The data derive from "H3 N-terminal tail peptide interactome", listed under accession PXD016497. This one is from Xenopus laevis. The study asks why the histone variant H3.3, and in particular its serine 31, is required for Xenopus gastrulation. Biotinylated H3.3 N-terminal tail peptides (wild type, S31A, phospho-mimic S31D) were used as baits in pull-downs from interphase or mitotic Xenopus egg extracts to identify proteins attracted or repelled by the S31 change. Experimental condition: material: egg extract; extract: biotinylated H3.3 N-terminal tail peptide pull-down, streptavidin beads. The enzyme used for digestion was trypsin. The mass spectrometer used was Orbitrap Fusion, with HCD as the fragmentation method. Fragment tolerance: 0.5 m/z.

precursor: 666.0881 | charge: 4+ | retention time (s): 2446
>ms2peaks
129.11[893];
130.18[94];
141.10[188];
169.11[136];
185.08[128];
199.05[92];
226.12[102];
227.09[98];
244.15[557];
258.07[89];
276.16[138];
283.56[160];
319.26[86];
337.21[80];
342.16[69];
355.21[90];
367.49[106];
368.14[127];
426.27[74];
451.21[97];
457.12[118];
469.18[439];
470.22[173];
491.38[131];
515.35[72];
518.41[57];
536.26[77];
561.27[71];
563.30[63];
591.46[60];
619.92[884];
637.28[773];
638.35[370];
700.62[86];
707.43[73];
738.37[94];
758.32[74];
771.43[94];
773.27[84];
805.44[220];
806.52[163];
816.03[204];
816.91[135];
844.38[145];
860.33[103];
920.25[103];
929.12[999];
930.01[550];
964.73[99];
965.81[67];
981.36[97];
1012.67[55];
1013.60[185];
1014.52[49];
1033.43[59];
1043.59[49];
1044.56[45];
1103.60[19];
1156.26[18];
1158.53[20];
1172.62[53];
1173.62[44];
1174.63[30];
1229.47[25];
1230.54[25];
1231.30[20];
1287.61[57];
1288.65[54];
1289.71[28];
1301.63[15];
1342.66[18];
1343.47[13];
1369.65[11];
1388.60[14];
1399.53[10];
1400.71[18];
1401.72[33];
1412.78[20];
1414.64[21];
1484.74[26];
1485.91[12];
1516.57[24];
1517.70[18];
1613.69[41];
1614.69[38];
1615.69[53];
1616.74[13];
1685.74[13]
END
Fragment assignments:
y1-18	129.11
b4^2+	185.08
y2-18	226.12
y2	244.15
y5^2+	258.07
b6^2+	283.56
b7^2+	319.26
y3-18	355.21
b4	368.14
y4-18	426.27
b5-18	451.21
b5	469.18
b5 isotope	470.22
y5	515.35
y17^3+	619.92
b7	637.28
b7 isotope	638.35
y13^2+	700.62
y14^2+	758.32
b9	805.44
y15^2+	816.03
b17-18^2+	844.38
y17^2+	929.12
y18^2+	964.73
y10	1043.59
y11	1172.62
y11 isotope	1173.62
y12	1287.61
y12 isotope	1288.65
y13	1400.71
y15-17	1613.69
y15-17 isotope	1614.69
Candidate peptides:
  KAAPTPAPAPEDDLDESEKALAAEPK, tentative, 55%
  KATPAPAPAPEDDLDESEKALAAEPK, tentative, 45%